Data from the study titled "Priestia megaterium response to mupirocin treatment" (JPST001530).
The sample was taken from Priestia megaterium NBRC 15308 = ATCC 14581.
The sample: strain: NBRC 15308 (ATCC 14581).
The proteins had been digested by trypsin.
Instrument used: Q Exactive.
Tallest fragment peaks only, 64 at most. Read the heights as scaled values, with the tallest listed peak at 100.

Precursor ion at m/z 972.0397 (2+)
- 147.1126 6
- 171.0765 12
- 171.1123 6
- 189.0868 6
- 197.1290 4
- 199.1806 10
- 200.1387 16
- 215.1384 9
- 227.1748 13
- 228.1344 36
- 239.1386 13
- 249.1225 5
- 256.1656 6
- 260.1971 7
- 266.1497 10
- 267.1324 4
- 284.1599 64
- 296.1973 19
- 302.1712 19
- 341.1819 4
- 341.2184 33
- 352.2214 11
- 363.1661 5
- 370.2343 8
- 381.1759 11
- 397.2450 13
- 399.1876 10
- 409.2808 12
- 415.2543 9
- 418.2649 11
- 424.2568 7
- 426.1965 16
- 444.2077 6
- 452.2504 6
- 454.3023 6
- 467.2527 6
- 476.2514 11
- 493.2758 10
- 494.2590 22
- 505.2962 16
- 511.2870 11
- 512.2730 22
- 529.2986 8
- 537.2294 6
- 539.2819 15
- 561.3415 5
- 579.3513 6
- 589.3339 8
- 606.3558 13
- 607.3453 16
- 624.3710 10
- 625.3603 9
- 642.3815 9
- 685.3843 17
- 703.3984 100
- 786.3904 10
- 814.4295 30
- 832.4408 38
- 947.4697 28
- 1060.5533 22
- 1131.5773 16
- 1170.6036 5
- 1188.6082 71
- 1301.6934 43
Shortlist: {"STLLNILGALDEPTSGTIK": "99%"}
Modified residues: none; Chemical formula: C85H147N21O30; Theoretical neutral mass: 1942.0623 Da; Error: +1.3 ppm; Bonds covered: 15 of 18; Taxon: Priestia megaterium; Order taken from the database: S1-T2, P13-T14, G16-T17
Peaks accounted for: 147.11 = y1+, 171.08 = b2-H2O+, 171.11 = internal LG, 189.09 = b2+, 197.13 = internal TL-H2O, 199.18 = internal LL-CO, 200.14 = internal LN-CO, 215.14 = internal TL, 227.17 = internal LL, 228.13 = internal LN, 260.20 = y2+, 284.16 = b3-H2O+, 302.17 = b3+, 341.22 = internal LLN, 397.25 = b4-H2O+, 415.25 = b4+, 418.26 = y4+, 444.21 = internal PTSGT, 454.30 = internal LLNI, 505.30 = y5+, 511.29 = b5-H2O+, 512.27 = b5-NH3+, 529.30 = b5+, 624.37 = b6-H2O+, 625.36 = b6-NH3+, 642.38 = b6+, 685.38 = y7-H2O+, 703.40 = y7+, 814.43 = y8-H2O+, 832.44 = y8+, 947.47 = y9+, 1060.55 = y10+, 1131.58 = y11+, 1170.60 = y12-H2O+, 1188.61 = y12+, 1301.69 = y13+